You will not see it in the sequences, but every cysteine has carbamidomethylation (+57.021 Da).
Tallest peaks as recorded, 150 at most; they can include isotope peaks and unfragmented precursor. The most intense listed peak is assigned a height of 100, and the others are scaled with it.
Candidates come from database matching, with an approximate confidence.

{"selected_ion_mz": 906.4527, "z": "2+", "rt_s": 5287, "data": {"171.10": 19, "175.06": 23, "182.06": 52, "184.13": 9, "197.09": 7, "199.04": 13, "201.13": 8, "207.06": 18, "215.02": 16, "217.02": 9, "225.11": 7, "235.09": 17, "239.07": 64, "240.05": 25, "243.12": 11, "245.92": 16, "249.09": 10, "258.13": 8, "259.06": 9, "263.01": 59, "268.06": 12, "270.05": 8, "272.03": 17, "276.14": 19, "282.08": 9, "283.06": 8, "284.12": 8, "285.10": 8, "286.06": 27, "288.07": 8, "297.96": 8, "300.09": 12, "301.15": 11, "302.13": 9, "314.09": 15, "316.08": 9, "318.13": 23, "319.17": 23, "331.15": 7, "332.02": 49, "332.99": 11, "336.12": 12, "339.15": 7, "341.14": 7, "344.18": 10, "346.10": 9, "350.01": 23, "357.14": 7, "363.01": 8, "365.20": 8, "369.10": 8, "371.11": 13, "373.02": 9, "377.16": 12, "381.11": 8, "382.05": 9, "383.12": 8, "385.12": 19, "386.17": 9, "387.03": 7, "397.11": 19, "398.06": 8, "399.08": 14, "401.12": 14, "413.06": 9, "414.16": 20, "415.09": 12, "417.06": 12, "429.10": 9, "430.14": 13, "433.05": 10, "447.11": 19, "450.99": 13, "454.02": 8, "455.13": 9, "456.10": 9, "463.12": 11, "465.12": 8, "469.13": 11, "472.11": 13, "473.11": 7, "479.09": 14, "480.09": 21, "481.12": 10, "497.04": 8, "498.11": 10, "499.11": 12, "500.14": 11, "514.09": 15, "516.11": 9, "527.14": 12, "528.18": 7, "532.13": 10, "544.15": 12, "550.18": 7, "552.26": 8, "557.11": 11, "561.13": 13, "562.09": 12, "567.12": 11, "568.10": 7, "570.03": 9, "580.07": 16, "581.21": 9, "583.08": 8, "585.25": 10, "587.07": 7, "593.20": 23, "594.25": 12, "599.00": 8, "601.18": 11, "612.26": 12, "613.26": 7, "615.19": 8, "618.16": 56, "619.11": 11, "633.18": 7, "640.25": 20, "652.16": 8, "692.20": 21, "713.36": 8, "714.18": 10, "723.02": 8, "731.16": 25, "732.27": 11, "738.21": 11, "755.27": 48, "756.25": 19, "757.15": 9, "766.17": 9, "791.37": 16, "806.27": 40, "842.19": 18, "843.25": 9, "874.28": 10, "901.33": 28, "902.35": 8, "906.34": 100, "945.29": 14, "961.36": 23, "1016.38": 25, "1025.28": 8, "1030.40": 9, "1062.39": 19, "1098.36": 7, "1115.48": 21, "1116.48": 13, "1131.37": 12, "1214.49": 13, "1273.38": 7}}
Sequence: DM(ox)SFTVVDGIIGNQTAK (confidence 99%)
Modified residues: oxidation on M2; Molecular formula: C77H126N20O28S; Precursor mass error: +7.6 ppm; Share of listed intensity explained: 22%; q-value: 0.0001; From protein: Putative Gp5 baseplate hub subunit and tail lysozyme (ORF207, F1D1N1); Residues: 47-63; Observed mass: 1810.891 Da; Order not shown by the fragments: D1-M2, G9-I10, T15-K17
Explained peaks: b_2 263.01 | y_3 319.17 | b_3-H2O 332.02 | b_3 350.01 | y_4-H2O 429.10 | y_4-NH3 430.14 | y_4 447.11 | b_4-H2O 479.09 | b_4 497.04 | y_5-NH3 544.15 | y_5 561.13 | b_5-H2O 580.07 | y_6-NH3 601.18 | y_6 618.16 | y_6 iso1 619.11 | y_7 731.16 | y_7 iso1 732.27 | y_9 901.33 | y_9 iso1 902.35 | y_10 1016.38 | y_11 1115.48 | y_11 iso1 1116.48 | y_12 1214.49

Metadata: Species listed for the study: Vibrio cholerae O1 biovar El Tor str. N16961 and Vibrio phage ICP1_2006_E. The sample: strain: ICP1_2006_Dha_E deltaCRISPR deltacas2-3; material: purified ICP1 virions; genotype: PLE-negative host; treatment: infection with ICP1_2006_Dha_E deltaCRISPR deltacas2-3 at MOI 2.5. Enzymatic digestion was performed using trypsin. Note that the data were acquired on Orbitrap Fusion Lumos with HCD fragmentation. Fragment masses are of low resolution, good to about 0.5 m/z.